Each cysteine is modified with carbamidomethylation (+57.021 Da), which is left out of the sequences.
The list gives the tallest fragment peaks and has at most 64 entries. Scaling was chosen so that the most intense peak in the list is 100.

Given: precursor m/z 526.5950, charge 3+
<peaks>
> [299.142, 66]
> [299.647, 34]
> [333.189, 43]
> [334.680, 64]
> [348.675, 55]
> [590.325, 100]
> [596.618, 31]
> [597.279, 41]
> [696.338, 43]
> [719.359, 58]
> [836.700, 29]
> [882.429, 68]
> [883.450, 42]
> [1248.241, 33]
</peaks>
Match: PSFHQVYESGLGTR
How sure: 0.90
Also possible: none
Modifications: none
Monoisotopic mass: 1576.7634 Da
Mass error: -0.1 ppm
Bond coverage: 5 of 13
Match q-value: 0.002
Measured neutral mass: 1576.763 Da
Specificity: one end was not made by the enzyme
Stretches of unproven order: P1-Q5, S9-L11, G12-R14
Peak labels:
<peaks>
> [299.142, 66] [b5^2]
> [299.647, 34] [unassigned]
> [333.189, 43] [y3]
> [334.680, 64] [unassigned]
> [348.675, 55] [b6^2]
> [590.325, 100] [y6]
> [596.618, 31] [unassigned]
> [597.279, 41] [b5]
> [696.338, 43] [b6]
> [719.359, 58] [y7]
> [836.700, 29] [unassigned]
> [882.429, 68] [y8]
> [883.450, 42] [unassigned]
> [1248.241, 33] [unassigned]
</peaks>

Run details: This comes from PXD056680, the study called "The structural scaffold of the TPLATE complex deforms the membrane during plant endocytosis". The sample was prepared from Arabidopsis thaliana. The protein sample was treated with trypsin for digestion.